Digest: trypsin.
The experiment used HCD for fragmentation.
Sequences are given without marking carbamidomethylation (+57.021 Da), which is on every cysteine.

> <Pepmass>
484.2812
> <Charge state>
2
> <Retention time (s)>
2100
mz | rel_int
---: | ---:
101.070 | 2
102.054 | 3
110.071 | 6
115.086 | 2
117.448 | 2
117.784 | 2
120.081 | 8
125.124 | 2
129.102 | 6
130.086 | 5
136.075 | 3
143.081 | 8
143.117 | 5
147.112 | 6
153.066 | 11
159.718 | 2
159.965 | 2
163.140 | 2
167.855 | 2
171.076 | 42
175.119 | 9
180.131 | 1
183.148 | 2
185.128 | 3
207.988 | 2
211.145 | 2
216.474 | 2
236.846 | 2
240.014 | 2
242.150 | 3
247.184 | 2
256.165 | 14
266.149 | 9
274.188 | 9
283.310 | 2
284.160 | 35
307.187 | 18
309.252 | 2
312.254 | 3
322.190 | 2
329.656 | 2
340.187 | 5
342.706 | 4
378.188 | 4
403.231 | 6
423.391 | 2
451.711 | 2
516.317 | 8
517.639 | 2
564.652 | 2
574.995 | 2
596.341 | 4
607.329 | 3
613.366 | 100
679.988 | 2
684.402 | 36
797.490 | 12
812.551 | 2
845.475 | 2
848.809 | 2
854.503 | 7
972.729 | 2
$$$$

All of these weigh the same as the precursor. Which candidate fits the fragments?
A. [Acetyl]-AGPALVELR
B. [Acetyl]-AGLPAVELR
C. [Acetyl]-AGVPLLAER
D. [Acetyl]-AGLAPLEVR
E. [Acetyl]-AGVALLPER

Answer D: [Acetyl]-AGLAPLEVR. A count of matched b and y ions gives 5 for A, 8 for B, 4 for C, 12 for D and 4 for E.

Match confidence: 99%
Ions assigned: y1 (175.119); y2 (274.188); y3 (403.231); y4 (516.317); y5 (613.366); y5^2 (307.187); y6 (684.402); y6^2 (342.706); y7 (797.490); y8 (854.503); b2 (171.076); b3 (284.160); y5-17 (596.341); b2-18 (153.066); b3-18 (266.149); a2 (143.081); a3 (256.165); PL-28 internal (183.148); LA internal (185.128); PL internal (211.145); GLA internal (242.150); PLE internal (340.187); E immonium (102.054)